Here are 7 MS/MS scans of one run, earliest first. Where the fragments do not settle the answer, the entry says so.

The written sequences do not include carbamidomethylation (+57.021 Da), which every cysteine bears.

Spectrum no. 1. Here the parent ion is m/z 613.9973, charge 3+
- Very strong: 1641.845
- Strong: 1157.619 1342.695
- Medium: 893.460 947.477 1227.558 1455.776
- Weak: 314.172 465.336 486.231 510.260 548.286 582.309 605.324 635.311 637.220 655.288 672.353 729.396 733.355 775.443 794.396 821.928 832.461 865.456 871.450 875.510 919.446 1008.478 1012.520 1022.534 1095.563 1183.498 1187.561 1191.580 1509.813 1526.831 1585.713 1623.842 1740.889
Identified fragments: y16 (1641.845), y11 (1157.619), y13 (1342.695), y14 (1455.776), y9 (947.477), y17 (1740.889), y15 (1526.831), y8 (832.461), y15-NH3 (1509.813), b3 (314.172), y7 (775.443), y16-H2O (1623.842), b9-H2O (875.510)
Candidate peptides:
#1 VVDALGQPIDGKGQ(deam)INSK, probability 0.45
#2 VVDALGQPIDGKGQIN(deam)SK, probability 0.45
The doubt is over which residue is modified.

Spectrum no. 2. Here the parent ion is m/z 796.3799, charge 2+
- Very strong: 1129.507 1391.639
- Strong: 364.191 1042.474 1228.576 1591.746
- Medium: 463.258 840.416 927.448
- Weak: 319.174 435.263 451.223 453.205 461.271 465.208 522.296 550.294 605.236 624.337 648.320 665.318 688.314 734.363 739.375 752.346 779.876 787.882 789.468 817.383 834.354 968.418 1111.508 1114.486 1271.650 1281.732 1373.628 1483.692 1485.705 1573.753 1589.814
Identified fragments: y10 (1129.507), y12 (1391.639), y11 (1228.576), y9 (1042.474), b3 (364.191), y8 (927.448), b4 (463.258), y7 (840.416), y5 (624.337), y6 (739.375), y12-H2O (1373.628), y4 (461.271), b5 (550.294), y10-H2O (1111.508), b7 (752.346), a4 (435.263), b6 (665.318), b9 (968.418), a5 (522.296)
Candidate peptides:
#1 SLYVSDSTDYSLNK, probability 0.99

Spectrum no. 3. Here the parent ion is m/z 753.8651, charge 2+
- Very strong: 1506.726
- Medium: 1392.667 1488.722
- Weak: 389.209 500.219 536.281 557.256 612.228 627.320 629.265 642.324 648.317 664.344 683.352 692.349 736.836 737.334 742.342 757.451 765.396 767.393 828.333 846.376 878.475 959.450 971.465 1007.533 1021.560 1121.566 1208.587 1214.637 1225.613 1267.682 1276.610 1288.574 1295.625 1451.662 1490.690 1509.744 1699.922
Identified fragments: p (1506.726), y12 (1392.667), y6 (765.396), y7 (878.475), y10 (1208.587), y5 (664.344), y11++ (648.317), b7 (742.342), y4 (536.281), y11 (1295.625), y3 (389.209), b6 (629.265), b5 (500.219), y9 (1121.566), b6-NH3 (612.228), y8 (1007.533)
Candidate peptides:
#1 NPSSNELTQFVDR, probability 0.99

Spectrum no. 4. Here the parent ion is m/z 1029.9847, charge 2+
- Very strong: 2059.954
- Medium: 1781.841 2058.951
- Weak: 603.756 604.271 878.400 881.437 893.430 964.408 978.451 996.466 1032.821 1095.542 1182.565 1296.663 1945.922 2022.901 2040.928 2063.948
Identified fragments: p (2058.951), y17 (1781.841), b6 (604.271), y9 (996.466), y9-H2O (978.451), y11 (1182.565), y8 (881.437), y10 (1095.542)
Candidate peptides:
#1 NYPGTACISVN(deam)NYGDVVSK, probability 0.85
#2 none of these, probability 0.15

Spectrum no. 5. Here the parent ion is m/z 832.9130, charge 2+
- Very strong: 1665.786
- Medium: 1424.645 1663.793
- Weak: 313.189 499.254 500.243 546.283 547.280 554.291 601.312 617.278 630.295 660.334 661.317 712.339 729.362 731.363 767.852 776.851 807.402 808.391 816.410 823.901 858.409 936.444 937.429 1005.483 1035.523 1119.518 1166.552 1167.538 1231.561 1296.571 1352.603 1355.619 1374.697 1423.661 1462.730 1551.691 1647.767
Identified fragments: y9 (1035.523), b7 (729.362), y8 (936.444), b6 (630.295), b9 (1005.483), b8 (858.409), b3 (313.189), y14-NH3++ (767.852), b10 (1119.518), y12 (1352.603), y7 (807.402), p-H2O++ (823.901), y10 (1166.552), y5 (546.283), b5 (499.254), y13++ (712.339), y6 (660.334), y13 (1423.661)
Candidate peptides:
#1 IQAGEMVEFNN(deam)GNIK, probability 0.75
#2 IQAGEMVEFNNGN(deam)IK, probability 0.15
The doubt is over which residue is modified.

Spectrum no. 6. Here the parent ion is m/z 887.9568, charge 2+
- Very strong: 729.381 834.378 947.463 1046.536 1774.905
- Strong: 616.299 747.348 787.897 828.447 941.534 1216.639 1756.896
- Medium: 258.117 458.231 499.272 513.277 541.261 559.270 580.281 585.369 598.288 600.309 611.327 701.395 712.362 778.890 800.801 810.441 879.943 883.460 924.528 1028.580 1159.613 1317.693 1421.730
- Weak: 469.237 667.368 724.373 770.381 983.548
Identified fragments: y8 (834.378), y9 (947.463), p (1774.905), b7 (729.381), y10 (1046.536), y12 (1216.639), b8 (828.447), b6 (616.299), y15++ (787.897), b9 (941.534), y7 (747.348), b6-H2O (598.288), b5 (559.270), y6 (600.309), b4 (458.231), y13 (1317.693), y15-H2O++ (778.890), b8-H2O (810.441), y5 (513.277), y11 (1159.613), b7-NH3 (712.362), b5-H2O (541.261), b10 (1028.580), y9-CH4SO (883.460), y8-CH4SO (770.381)
Candidate peptides:
#1 SLQETGIVLSM(ox)SD(-h2o)GIAR, probability 0.80
#2 none of these, probability 0.20

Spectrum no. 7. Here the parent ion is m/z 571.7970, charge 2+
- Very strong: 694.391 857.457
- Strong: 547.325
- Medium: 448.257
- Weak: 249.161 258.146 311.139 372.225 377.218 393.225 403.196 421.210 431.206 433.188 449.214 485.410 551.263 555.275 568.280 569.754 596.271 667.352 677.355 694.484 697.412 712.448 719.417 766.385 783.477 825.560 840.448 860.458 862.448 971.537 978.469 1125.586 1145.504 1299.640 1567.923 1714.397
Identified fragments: y6 (694.391), y7 (857.457), y5 (547.325), y4 (448.257), y3 (377.218), a4 (421.210), a5 (568.280), b4 (449.214), a3 (258.146), b5 (596.271), y6-NH3 (677.355), b7 (766.385), y7-NH3 (840.448)
Candidate peptides:
#1 N(deam)GLYFVATTR, probability 0.80
#2 none of these, probability 0.20

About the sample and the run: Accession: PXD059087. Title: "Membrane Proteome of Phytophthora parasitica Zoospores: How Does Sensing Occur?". Organism of origin: Phytophthora nicotianae. Experimental condition: material: zoospore flagella membrane fraction; time: zoospore stage; medium: V8 liquid medium, then 2% water agar for 7 days, zoospores released in water; extract: membrane-enriched (Mem-PER), SDS-PAGE gel band in-gel tryptic digest. enzyme=trypsin. The instrument in this experiment was timsTOF Pro.